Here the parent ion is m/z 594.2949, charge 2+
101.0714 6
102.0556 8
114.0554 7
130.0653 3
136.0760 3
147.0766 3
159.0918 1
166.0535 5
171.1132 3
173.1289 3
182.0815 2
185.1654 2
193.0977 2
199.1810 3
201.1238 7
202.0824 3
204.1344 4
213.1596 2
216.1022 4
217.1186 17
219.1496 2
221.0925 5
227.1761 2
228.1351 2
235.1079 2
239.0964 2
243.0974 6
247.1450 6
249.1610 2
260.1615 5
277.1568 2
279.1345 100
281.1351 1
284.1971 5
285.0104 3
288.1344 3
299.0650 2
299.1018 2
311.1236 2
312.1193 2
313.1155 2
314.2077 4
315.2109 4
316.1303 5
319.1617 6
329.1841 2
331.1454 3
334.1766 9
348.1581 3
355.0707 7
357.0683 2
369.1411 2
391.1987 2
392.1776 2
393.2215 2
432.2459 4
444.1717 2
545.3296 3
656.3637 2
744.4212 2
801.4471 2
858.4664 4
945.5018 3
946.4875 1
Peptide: [Acetyl]-AESGGAQIIDGK
How sure: 0.90
Modifications: acetylation on the N-terminus; Monoisotopic mass: 1186.5830 Da; Share of listed intensity explained: 19%; Bonds covered: 9 of 11; Organism: Marchantia polymorpha; Measured neutral mass: 1186.575 Da; Residues the ladder does not order: A6-Q7, G11-K12
Assignments:
101.07: immonium Q
102.06: immonium E
114.06: b1
204.13: y2
243.10: b2
312.12: b3-18
319.16: y3
369.14: b4-18
432.25: y4
444.17: b5
545.33: y5
656.36: y6-17
744.42: y7
801.45: y8
858.47: y9
945.50: y10

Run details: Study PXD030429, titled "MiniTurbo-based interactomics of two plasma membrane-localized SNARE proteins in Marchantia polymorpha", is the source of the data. Sample species: Marchantia polymorpha. The study sets up miniTurbo-based proximity biotin labelling in the liverwort Marchantia polymorpha, using the plasma membrane SNARE proteins MpSYP12A and MpSYP13B as baits. Streptavidin pulldowns are compared with a Myc co-immunoprecipitation approach to identify candidate interactors of each SNARE. The digest was prepared with trypsin. Instrument: Q Exactive, HCD.